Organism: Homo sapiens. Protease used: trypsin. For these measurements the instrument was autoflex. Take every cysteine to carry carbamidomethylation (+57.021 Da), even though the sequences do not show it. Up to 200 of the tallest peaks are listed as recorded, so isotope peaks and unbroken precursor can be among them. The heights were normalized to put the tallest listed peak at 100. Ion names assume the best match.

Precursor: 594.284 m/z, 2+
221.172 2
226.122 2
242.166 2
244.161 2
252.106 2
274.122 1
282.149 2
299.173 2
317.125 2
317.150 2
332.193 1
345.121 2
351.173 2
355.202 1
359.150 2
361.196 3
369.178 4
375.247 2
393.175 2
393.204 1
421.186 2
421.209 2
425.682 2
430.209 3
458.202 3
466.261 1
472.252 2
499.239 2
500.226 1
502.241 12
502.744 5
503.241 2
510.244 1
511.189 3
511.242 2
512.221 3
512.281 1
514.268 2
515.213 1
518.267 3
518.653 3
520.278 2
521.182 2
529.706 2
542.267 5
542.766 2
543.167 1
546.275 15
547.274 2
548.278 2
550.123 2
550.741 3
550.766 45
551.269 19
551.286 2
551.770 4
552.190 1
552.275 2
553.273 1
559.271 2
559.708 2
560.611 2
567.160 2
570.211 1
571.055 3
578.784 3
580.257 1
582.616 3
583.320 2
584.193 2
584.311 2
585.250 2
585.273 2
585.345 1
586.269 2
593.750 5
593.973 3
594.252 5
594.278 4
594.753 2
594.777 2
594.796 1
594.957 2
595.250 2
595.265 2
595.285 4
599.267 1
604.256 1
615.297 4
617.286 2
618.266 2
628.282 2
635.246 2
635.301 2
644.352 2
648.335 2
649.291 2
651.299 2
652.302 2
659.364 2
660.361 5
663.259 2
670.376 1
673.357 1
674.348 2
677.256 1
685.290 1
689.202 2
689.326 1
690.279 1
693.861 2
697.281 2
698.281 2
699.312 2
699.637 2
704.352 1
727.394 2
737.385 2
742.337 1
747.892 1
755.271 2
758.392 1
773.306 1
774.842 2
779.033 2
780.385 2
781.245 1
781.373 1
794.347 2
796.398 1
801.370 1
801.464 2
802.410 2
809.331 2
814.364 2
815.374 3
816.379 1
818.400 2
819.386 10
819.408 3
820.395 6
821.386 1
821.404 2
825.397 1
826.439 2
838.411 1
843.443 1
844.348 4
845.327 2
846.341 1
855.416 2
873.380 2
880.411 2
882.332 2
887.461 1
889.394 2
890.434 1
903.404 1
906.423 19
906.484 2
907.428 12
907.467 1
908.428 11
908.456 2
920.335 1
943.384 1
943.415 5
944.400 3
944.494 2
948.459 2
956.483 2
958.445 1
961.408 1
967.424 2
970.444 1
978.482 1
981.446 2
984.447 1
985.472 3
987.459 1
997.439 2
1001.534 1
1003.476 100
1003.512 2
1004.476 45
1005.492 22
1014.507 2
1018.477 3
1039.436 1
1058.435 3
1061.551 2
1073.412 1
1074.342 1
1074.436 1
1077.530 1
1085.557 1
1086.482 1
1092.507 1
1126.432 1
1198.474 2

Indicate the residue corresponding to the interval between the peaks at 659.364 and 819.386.
The residue mass of cysteine (C) with carbamidomethylation is 160.031, which matches the gap of 160.022.

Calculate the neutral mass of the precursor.
Mass (neutral) 1186.553 Da, computed as (m/z − 1.00728) × 2.

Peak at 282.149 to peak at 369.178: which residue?
The observed gap, 87.029, agrees with the residue mass of serine (S), 87.032.

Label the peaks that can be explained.
274.122 [int(CI)], 282.149 [b3], 299.173 [int(IGQ)], 345.121 [int(PSC)], 351.173 [b4-H2O], 361.196 [y2], 369.178 [b4], 458.202 [int(PSCI)], 502.241 [y8^2], 502.744 [y8^2 iso1], 503.241 [y8^2 iso2], 511.189 [b5-H2O], 546.275 [y4], 547.274 [y4 iso1], 550.766 [y9^2], 551.269 [y9^2 iso1], 551.770 [y9^2 iso2], 552.275 [y9^2 iso3], 585.273 [prec-H2O^2], 659.364 [y5], 699.312 [b7], 819.386 [y6], 820.395 [y6 iso1], 821.404 [y6 iso2], 889.394 [y7-NH3], 906.423 [y7], 907.428 [y7 iso1], 908.428 [y7 iso2], 985.472 [y8-H2O], 1003.476 [y8], 1004.476 [y8 iso1]

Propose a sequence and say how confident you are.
{"SPPSCIGQWR": "99%"}

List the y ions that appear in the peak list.
y2, y4, y5, y6, y7, y8 and y9.